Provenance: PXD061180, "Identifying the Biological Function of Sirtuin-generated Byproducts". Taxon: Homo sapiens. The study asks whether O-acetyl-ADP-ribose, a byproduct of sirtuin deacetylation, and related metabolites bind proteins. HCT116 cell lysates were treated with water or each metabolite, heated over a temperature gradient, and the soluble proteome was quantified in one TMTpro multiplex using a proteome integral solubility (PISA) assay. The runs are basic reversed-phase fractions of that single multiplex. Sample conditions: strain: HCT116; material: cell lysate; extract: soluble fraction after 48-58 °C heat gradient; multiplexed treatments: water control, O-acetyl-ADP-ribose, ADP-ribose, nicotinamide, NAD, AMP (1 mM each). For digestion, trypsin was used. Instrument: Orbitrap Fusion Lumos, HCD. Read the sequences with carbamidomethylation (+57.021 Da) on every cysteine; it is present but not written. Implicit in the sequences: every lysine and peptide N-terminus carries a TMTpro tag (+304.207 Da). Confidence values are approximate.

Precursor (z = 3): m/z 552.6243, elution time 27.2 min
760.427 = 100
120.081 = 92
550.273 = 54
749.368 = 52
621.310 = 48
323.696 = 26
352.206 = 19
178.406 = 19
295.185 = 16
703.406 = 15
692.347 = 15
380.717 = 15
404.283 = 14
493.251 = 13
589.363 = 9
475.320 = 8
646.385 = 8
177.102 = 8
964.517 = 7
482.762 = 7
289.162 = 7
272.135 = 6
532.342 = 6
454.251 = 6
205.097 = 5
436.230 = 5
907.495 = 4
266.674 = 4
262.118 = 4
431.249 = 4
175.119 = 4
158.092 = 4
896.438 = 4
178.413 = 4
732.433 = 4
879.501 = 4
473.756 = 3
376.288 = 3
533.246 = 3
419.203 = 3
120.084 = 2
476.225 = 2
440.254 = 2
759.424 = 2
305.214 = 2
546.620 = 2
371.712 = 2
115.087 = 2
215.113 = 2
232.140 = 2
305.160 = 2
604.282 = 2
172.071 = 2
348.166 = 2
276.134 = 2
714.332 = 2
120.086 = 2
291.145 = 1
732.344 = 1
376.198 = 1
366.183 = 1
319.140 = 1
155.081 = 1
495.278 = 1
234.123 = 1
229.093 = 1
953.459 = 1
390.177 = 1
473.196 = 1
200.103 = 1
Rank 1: VAGGGGGFGAAGGFGGR
Chance of being right: 0.99
Modifications: only the fixed ones | Molecular formula: C66[13C]7H111N21[15N]2O21 | Monoisotopic mass: 1654.8500 Da | Mass error: +0.6 ppm | Intensity explained: 78% | Bond coverage: 16 of 16 | Taxon: Homo sapiens | Neutral mass: 1654.851 Da | Residues whose order the peaks leave open: none
Interpreted peaks: y1 = 175.119; y2 = 232.140; y3 = 289.162; y4 = 436.230; y5 = 493.251; y6 = 550.273; y7 = 621.310; y8 = 692.347; y9 = 749.368; y10 = 896.438; y11 = 953.459; b1 = 404.283; b2 = 475.320; b3 = 532.342; b4 = 589.363; b5 = 646.385; b6 = 703.406; b7 = 760.427; b8 = 907.495; b9 = 964.517; y1-NH3 = 158.092; y2-NH3 = 215.113; y3-NH3 = 272.135; y4-NH3 = 419.203; y5-NH3 = 476.225; y6-NH3 = 533.246; y7-NH3 = 604.282; y9-NH3 = 732.344; a1 = 376.288; a7 = 732.433; a8 = 879.501; parent-H2O+++ = 546.620; int. GGG = 172.071; int. GF-CO = 177.102; int. GAA = 200.103; int. GF = 205.097; int. GGGG = 229.093; int. GGF = 262.118; int. FGA = 276.134; int. GGGF = 319.140; imm(F) = 120.081; cleaved tag = 305.214